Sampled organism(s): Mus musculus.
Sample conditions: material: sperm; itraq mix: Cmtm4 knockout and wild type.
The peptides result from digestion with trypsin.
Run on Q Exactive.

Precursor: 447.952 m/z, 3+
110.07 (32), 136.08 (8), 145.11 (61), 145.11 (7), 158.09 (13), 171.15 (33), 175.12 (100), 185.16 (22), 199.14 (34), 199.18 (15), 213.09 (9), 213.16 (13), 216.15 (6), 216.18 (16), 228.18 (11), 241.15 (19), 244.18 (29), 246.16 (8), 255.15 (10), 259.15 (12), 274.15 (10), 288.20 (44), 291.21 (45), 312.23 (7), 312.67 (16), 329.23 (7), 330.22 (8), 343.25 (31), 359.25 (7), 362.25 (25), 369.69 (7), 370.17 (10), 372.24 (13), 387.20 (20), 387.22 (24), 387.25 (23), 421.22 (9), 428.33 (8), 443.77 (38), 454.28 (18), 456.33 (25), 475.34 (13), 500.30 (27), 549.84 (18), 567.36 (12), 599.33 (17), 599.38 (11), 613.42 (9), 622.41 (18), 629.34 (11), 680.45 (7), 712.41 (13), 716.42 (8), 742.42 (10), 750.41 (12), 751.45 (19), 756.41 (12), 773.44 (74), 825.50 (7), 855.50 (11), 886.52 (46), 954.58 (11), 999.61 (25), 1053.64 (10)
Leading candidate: (+144.10)-VVLIGGK(+144.10)PDR
Match probability: 0.99
Lower-ranked matches: -
Calculated monoisotopic mass: 1340.8384 Da
Explained intensity: 53%
Fragment assignments: 145.11 = whole tag, 158.09 = y1-NH3+, 175.12 = y1+, 185.16 = internal VL-CO, 213.09 = internal PD, 213.16 = internal VL, 216.18 = a1+, 244.18 = b1+, 330.22 = internal GK(+144.10), 343.25 = b2+, 370.17 = y3-NH3+, 387.20 = y3+, 387.22 = y6++, 387.25 = internal GGK(+144.10), 428.33 = a3+, 443.77 = y7++, 456.33 = b3+, 500.30 = y8++, 549.84 = y9++, 716.42 = y5+, 756.41 = y6-NH3+, 773.44 = y6+, 886.52 = y7+, 999.61 = y8+